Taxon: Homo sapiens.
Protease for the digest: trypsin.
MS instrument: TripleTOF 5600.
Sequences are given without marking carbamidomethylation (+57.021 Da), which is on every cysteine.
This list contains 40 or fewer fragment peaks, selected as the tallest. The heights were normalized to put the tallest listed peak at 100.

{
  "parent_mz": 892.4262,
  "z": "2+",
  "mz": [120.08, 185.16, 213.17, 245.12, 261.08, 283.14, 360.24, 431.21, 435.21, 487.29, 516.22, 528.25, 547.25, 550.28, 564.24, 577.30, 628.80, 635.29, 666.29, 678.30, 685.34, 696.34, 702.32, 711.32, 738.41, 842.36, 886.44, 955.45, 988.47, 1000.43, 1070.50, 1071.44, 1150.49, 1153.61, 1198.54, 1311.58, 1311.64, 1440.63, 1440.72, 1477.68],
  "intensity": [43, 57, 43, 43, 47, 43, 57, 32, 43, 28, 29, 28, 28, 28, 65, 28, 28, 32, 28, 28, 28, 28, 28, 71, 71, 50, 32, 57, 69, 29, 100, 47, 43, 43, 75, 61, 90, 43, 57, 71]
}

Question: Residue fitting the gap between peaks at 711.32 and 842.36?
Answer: Peak-to-peak difference 131.04; matches methionine (M), residue mass 131.04.

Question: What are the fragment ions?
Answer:
435.21 y3
564.24 y4
711.32 y5
842.36 y6
955.45 y7
1198.54 y9
1311.64 y10
120.08 imm F

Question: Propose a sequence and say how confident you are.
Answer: VLMEIQDLMFEEMR (0.99)